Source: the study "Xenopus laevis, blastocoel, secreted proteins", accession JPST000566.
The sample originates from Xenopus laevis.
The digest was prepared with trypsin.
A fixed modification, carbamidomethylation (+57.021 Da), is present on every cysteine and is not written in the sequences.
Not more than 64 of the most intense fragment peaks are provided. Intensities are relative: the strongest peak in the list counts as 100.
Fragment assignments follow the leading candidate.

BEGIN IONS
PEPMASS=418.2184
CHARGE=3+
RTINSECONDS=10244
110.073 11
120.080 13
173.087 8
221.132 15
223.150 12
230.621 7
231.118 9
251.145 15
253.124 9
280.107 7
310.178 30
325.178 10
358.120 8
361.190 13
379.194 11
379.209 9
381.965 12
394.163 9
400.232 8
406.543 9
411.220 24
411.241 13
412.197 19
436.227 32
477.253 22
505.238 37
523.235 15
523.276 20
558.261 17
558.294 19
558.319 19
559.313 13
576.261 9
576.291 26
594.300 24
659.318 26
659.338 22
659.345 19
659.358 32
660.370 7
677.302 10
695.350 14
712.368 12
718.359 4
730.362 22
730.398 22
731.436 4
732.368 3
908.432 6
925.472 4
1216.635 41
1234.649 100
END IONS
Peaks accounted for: 310.178: y2 +YK, 411.220: y3 +T, 558.294: y4 +F, 659.338: y5 +T, 730.362: y6 +A, 251.145: b2 +HL, 379.209: b3 +Q, 436.227: b4 +G, 523.276: b5 +S, 594.300: b6 +A, 695.350: b7 +T, 712.368: y6-H2O, 361.190: b3-H2O, 505.238: b5-H2O, 253.124: b5-H2O²⁺, 576.291: b6-H2O, 925.472: b9-H2O, 223.150: a2, 412.197: precursor-H2O³⁺, 110.073: imm. H, 120.080: imm. F
Peptide candidates:
1. HLQGSATFTYK, probability 0.99
Precursor mass error: +6.8 ppm
Matched intensity: 44%
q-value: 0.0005
Measured neutral mass: 1251.633 Da
Residues whose order the peaks leave open: H1-L2, Y10-K11